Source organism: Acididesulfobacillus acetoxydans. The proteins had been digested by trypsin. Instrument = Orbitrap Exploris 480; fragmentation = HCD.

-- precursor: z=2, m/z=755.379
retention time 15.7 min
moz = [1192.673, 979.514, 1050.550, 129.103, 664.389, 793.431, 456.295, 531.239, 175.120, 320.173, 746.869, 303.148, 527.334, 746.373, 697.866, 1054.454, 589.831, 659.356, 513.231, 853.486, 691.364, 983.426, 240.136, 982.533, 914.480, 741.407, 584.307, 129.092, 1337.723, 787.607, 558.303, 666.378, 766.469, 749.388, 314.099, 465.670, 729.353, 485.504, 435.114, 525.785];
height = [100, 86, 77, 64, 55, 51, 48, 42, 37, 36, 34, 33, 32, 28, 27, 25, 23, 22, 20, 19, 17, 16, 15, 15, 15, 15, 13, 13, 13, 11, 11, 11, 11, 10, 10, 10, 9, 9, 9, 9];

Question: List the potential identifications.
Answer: {"DSEKAWEHAPAIR": "99%"}

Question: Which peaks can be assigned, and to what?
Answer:
* 175.12 = y1
* 456.30 = y4
* 527.33 = y5
* 664.39 = y6
* 793.43 = y7
* 979.51 = y8
* 1050.55 = y9
* 525.79 = y9 2+
* 589.83 = y10 2+
* 697.87 = y12 2+
* 531.24 = b5
* 983.43 = b8
* 1054.45 = b9
* 314.10 = b3-H2O
* 513.23 = b5-H2O
* 746.37 = parent-H2O 2+
* 746.87 = parent-NH3 2+
* 240.14 = int. APA

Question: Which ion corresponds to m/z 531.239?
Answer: That's b5 at m/z 531.239, in other words the first 5 residues (DSEKA), charge 1+.

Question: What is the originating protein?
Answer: 2Fe-2S ferredoxin-type iron-sulfur binding domain protein (DEACI_1433, A0A8S0X4H8), residues 108 to 120.

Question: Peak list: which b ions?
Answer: b5, b8 and b9.